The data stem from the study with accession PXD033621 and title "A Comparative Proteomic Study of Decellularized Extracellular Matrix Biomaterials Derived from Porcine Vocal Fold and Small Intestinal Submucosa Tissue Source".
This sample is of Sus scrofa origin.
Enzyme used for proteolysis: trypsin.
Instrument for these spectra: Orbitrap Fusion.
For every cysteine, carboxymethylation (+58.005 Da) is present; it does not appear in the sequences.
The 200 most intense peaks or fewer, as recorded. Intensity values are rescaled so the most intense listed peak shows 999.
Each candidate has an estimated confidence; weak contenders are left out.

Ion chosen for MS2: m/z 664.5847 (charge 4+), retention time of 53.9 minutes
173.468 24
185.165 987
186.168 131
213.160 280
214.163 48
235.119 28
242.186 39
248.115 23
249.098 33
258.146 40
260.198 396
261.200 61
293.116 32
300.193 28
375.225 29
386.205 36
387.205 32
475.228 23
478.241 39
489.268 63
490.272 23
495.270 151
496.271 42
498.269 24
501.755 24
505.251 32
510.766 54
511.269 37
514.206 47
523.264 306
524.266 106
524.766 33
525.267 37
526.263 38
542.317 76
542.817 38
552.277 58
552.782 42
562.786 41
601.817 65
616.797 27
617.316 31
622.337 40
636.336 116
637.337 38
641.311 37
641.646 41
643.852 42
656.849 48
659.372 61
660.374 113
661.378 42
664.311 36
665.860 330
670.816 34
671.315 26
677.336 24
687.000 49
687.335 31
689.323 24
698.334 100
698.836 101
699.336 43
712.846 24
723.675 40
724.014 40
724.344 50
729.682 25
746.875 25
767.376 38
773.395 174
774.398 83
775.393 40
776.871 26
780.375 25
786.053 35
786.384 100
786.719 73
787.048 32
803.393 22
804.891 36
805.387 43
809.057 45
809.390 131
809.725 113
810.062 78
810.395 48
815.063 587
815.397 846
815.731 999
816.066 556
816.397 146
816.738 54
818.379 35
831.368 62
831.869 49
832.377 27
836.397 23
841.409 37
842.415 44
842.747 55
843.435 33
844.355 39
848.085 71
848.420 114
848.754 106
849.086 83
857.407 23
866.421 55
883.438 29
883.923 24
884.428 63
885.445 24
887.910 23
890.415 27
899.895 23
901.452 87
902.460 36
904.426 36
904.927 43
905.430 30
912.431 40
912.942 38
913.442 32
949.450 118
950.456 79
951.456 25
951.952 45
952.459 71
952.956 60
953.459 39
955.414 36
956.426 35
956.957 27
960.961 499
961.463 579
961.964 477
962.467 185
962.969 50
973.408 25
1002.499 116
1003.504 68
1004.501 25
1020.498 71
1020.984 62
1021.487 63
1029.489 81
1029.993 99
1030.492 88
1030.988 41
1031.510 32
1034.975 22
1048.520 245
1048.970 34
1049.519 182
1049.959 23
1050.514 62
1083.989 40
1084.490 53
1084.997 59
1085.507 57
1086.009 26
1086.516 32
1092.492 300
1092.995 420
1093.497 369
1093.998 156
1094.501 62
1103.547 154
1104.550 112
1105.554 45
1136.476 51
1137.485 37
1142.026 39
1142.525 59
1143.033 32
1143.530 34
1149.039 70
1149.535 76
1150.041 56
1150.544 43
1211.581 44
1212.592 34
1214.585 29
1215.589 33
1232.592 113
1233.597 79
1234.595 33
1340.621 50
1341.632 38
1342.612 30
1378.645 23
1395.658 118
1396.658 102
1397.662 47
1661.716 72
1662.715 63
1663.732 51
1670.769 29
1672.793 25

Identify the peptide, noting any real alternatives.
LVSGIQHPGSAGGVYETTQHFNDIK 99%

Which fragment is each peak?
a2: 185.165
a2 M+1: 186.168
b2: 213.160
b2 M+1: 214.163
int(HP): 235.119
y2-H2O: 242.186
int(SGI): 258.146
y2: 260.198
y2 M+1: 261.200
int(YE): 293.116
b3: 300.193
y3: 375.225
int(SGIQ): 386.205
y4: 489.268
y4 M+1: 490.272
y8++: 501.755
int(HFND): 514.206
y9++: 552.277
y9++ M+1: 552.782
y10++: 616.797
y5: 636.336
y5 M+1: 637.337
y11-H2O++: 689.323
y11++: 698.334
y11++ M+1: 698.836
y11++ M+2: 699.336
y13-H2O++: 767.376
y6: 773.395
y6 M+1: 774.398
y22+++: 786.053
y14++: 804.891
y14++ M+1: 805.387
y23+++: 815.063
y23+++ M+1: 815.397
y23+++ M+2: 815.731
y23+++ M+3: 816.066
y24+++: 848.085
y24+++ M+1: 848.420
y24+++ M+2: 848.754
y24+++ M+3: 849.086
y7-H2O: 883.438
y16++: 883.923
y7-NH3: 884.428
y7: 901.452
y7 M+1: 902.460
y17++: 912.431
y18-H2O++: 951.952
y18-H2O++ M+1: 952.459
y18-H2O++ M+2: 952.956
y18-H2O++ M+3: 953.459
y18++: 960.961
y18++ M+1: 961.463
y18++ M+2: 961.964
y18++ M+3: 962.467
y8: 1002.499
y8 M+1: 1003.504
y8 M+2: 1004.501
y19-NH3++: 1020.984
y19-NH3++ M+1: 1021.487
y19++: 1029.489
y19++ M+1: 1029.993
y19++ M+2: 1030.492
y19++ M+3: 1030.988
y9: 1103.547
y9 M+1: 1104.550
y9 M+2: 1105.554
y10-H2O: 1214.585
y10-H2O M+1: 1215.589
y10: 1232.592
y10 M+1: 1233.597
y10 M+2: 1234.595
y11: 1395.658
y11 M+1: 1396.658
y11 M+2: 1397.662

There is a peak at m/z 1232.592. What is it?
It is y10 at m/z 1232.592: the last 10 residues (ETTQHFNDIK), charge 1+.

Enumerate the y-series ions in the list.
y2, y3, y4, y5, y6, y7, y8, y9, y10, y11, y14, y16, y17, y18, y19, y22, y23 and y24.

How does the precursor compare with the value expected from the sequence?
Theory gives m/z 664.5845; the error is then +0.3 ppm.